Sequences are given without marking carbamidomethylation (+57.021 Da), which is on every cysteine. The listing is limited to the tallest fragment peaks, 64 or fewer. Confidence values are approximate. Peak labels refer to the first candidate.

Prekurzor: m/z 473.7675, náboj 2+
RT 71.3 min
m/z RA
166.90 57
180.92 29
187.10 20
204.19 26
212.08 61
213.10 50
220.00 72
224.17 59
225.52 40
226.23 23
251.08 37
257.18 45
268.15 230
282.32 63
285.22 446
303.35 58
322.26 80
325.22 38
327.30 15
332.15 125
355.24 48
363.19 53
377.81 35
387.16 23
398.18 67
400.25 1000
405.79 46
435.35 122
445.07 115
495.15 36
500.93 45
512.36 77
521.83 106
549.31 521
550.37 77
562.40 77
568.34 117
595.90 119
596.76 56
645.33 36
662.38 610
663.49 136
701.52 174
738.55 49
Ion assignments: 322.26 = y2; 435.35 = y3; 549.31 = y4; 662.38 = y5; 332.15 = y5++; 400.25 = y6++; 285.22 = b2; 512.36 = b4; 268.15 = b2-NH3; 257.18 = a2; 550.37 = y4 iso1; 663.49 = y5 iso1
Sequences that fit: {"FHINLFR": "confident, 99%"}
Calculated mass: 945.5185 Da; Cleavages seen: 5 of 6; From protein: Complement C2 (C2, P06681); Position in protein: 728-734; Taxon: Homo sapiens; Measured neutral mass: 945.520 Da; Cleavage: one end was not made by the enzyme

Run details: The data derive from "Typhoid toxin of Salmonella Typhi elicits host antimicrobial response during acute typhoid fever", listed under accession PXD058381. The biological material was derived from Homo sapiens. Sample details: material: blood plasma, immunodepleted of 14 abundant proteins. The protease used was trypsin. Run on LTQ Orbitrap Elite, fragmented with CID. The fragment scans are low resolution (about ±0.5 m/z).